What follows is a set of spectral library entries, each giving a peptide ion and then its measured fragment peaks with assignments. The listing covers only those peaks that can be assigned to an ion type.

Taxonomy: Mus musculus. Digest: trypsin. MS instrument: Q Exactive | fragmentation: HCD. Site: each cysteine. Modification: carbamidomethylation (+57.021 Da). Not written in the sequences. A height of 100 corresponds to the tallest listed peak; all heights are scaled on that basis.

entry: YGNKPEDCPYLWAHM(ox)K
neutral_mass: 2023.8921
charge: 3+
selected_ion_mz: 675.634
mz_array: [147.1121, 159.0909, 221.0908, 230.1490, 294.1471, 335.1329, 342.1278, 367.2079, 395.1805, 431.2056, 438.2440, 446.2006, 463.2292, 482.6946, 502.1580, 502.2421, 531.2620, 624.3230, 688.3206, 737.4073, 801.4038, 804.3468, 900.4669, 947.3507, 964.3783, 964.4714, 997.5230, 1061.5276, 1062.5281, 1224.4957]
intensity_array: [16, 33, 27, 18, 48, 21, 26, 53, 30, 51, 35, 23, 18, 15, 43, 51, 24, 94, 89, 73, 53, 31, 28, 14, 100, 15, 38, 15, 17, 16]
annotation: ["y1", "imm. W", "b2", "y2-CH4SO", "y2", "b3", "int PED", "y3-CH4SO", "int WAH", "y3", "y4-CH4SO", "b4-NH3", "b4", "b8^2+", "int PEDC", "y4", "y8^2+", "y5-CH4SO", "y5", "y6-CH4SO", "y6", "b7", "y7-CH4SO", "b8-NH3", "b8", "y7", "y8-CH4SO", "y8", "y8 iso1", "b10"]
Reliability: 99%

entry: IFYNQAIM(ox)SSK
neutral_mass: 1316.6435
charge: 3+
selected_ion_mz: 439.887
mz_array: [101.0709, 120.0805, 129.1018, 130.0858, 136.0752, 147.1122, 216.1331, 233.1640, 234.1441, 261.1589, 321.1759, 404.2129, 424.2220, 425.1802, 468.2114, 517.2970, 538.2643, 581.2950, 588.3333, 666.3241]
intensity_array: [16, 100, 32, 15, 82, 25, 9, 56, 19, 50, 36, 43, 15, 9, 61, 42, 15, 50, 15, 8]
annotation: ["imm. Q", "imm. F", "y1-H2O", "y1-NH3", "imm. Y", "y1", "y2-H2O", "a2", "y2", "b2", "y3", "y4-CH4SO", "b3", "int FYN", "y4", "y5-CH4SO", "b4", "y5", "y6-CH4SO", "b5"]
Reliability: 99%

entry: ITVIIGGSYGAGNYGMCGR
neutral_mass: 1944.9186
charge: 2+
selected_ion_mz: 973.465
mz_array: [136.0751, 173.1279, 175.1183, 185.1641, 187.1435, 197.1277, 199.1796, 201.1224, 213.1590, 215.1383, 227.1746, 232.1396, 284.1960, 296.1960, 314.2064, 392.1712, 399.2958, 409.2794, 427.2905, 522.3643, 523.2094, 540.3742, 580.2316, 743.2947, 840.3172, 857.3370, 914.3572, 985.3946, 1025.3892, 1042.4169, 1205.4807, 1292.5125, 1349.5354, 1388.5437, 1389.5343, 1406.5543, 1501.6256, 1519.6398, 1632.7225, 1731.7860]
intensity_array: [4, 2, 2, 7, 4, 23, 6, 6, 5, 10, 6, 3, 2, 60, 30, 5, 13, 7, 18, 2, 3, 2, 10, 6, 2, 4, 18, 9, 2, 30, 16, 13, 24, 3, 6, 100, 2, 45, 10, 2]
annotation: ["imm. Y", "int TV-CO", "y1", "int VI-CO", "a2", "b2-H2O", "int II-CO", "int TV", "int VI", "b2", "int II", "y2", "int IIG", "b3-H2O", "b3", "y3", "a4", "b4-H2O", "b4", "b5-H2O", "y4", "b5", "y5", "y6", "y7-NH3", "y7", "y8", "y9", "y10-NH3", "y10", "y11", "y12", "y13", "y14-H2O", "y14-NH3", "y14", "y15-H2O", "y15", "y16", "y17"]
Reliability: 99%